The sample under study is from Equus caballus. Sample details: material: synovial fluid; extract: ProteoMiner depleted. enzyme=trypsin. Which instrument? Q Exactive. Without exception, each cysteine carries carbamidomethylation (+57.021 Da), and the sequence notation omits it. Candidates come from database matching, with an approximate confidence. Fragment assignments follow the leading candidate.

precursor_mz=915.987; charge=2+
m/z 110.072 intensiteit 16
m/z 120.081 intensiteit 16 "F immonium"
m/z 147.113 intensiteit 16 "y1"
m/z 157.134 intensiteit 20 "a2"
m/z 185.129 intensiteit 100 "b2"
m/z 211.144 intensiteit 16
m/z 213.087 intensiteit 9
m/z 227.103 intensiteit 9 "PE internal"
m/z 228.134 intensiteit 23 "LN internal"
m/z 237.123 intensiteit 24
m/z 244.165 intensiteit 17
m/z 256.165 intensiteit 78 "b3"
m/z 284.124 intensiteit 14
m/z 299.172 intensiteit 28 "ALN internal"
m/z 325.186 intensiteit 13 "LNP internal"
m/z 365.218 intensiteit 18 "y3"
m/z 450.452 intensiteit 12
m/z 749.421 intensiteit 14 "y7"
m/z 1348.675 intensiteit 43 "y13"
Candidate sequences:
- LAALNPESNTAGLDVFAK - fairly high
Chemical formula: C81H131N21O27; Explained intensity: 78%; Cleavages seen: 6 of 17; Taxon: Equus caballus; Order not shown by the fragments: L1-A2, L4-N5, P6-A11, G12-V15, F16-A17